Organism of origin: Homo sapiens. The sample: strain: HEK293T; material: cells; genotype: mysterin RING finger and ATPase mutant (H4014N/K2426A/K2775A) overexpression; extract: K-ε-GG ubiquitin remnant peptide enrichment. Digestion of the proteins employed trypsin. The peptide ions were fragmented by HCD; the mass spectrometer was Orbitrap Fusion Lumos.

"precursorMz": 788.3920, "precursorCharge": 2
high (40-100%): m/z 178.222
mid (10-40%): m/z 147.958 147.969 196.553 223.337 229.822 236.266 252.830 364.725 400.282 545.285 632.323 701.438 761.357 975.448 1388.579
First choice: SLASK[+114.0429]DVESPSWR, 0.90
Elemental formula: C67H106N20O24
Calculated mass: 1574.7689 Da
Intensity explained: 28%
Backbone bonds with an ion: 4 of 12
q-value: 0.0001
Protein match: Unconventional myosin-Ic (MYO1C, O00159)
Location: 400-412
Taxon: Homo sapiens
Fragment assignments: 545.285: y4 | 632.323: y5 | 761.357: y6 | 975.448: y8